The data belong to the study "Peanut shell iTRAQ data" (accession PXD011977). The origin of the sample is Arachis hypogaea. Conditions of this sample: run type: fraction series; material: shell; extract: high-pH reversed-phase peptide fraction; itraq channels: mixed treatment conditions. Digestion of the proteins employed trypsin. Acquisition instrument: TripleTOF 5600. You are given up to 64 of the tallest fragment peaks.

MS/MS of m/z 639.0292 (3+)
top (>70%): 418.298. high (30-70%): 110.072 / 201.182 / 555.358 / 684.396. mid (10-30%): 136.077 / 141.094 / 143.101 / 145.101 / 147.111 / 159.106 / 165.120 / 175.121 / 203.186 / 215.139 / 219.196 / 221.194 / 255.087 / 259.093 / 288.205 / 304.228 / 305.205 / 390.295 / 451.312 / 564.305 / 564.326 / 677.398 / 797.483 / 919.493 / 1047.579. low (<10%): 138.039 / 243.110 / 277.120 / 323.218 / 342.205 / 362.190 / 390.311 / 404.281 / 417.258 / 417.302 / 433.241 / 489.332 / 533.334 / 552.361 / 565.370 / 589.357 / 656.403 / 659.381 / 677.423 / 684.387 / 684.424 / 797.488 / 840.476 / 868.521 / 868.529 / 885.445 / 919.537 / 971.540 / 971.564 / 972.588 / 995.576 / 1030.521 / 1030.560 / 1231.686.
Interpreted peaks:
  175.121 y(1)
  288.205 y(2)
  564.305 y(4)
  677.398 y(5)
  919.493 y(7)
  1047.579 y(8)
  1231.686 y(10)
  418.298 b(1)
  555.358 b(2)
  684.396 b(3)
  797.483 b(4)
  868.521 b(5)
  659.381 y(5)-H2O
  1030.521 y(8)-NH3
  390.295 a(1)
  656.403 a(3)
  243.110 int(QN)
  277.120 int(FE)
  110.072 immonium H
Rank 1: [+304.2054]-IHELAQNQLFELR [50%] or [+304.2054]-LHELAQNQLFELR [50%]
Leucine and isoleucine cannot be told apart here.